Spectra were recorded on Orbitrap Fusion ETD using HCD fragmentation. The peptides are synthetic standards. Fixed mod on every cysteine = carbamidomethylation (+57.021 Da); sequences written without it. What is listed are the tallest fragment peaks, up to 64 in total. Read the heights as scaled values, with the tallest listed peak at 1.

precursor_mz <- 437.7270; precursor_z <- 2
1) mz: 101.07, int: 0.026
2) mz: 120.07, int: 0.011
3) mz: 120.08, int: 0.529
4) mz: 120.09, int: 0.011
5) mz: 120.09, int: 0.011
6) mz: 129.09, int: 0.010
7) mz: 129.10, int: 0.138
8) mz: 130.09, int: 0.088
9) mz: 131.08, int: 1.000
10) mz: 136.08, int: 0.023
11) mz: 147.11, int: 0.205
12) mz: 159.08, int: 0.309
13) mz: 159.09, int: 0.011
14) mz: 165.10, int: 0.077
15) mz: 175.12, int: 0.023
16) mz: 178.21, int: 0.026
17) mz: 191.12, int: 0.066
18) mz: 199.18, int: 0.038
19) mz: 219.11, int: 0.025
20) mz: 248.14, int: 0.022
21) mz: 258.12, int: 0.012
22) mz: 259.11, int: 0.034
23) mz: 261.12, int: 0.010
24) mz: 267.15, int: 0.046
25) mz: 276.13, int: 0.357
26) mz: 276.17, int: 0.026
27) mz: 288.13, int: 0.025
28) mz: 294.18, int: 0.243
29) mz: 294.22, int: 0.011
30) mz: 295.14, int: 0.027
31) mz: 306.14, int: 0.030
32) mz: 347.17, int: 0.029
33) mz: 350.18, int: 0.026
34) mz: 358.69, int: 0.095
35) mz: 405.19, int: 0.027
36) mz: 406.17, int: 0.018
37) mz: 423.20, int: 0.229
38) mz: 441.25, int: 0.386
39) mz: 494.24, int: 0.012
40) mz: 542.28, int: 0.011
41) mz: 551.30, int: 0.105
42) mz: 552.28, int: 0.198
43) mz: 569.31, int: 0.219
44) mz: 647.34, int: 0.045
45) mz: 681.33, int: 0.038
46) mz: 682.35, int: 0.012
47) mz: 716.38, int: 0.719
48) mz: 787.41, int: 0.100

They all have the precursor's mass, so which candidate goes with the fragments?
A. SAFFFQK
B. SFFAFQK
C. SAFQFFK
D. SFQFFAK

The peptide is SAFQFFK (C).

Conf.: confident
Peak labels: 101.07 = imm Q | 120.08 = imm F | 129.10 = y1-18 | 130.09 = y1-17 | 131.08 = a2 | 147.11 = y1 | 159.08 = b2 | 191.12 = internal-AF-28 | 219.11 = internal-AF | 248.14 = internal-FQ-28 | 267.15 = internal-FF-28 | 276.13 = internal-FQ | 276.17 = y2-18 | 288.13 = b3-18 | 294.18 = y2 | 295.14 = internal-FF | 306.14 = b3 | 347.17 = internal-AFQ | 350.18 = y5-17^2+ | 358.69 = y5^2+ | 423.20 = internal-FQF | 441.25 = y3 | 494.24 = internal-AFQF | 551.30 = y4-18 | 552.28 = y4-17 | 569.31 = y4 | 716.38 = y5 | 787.41 = y6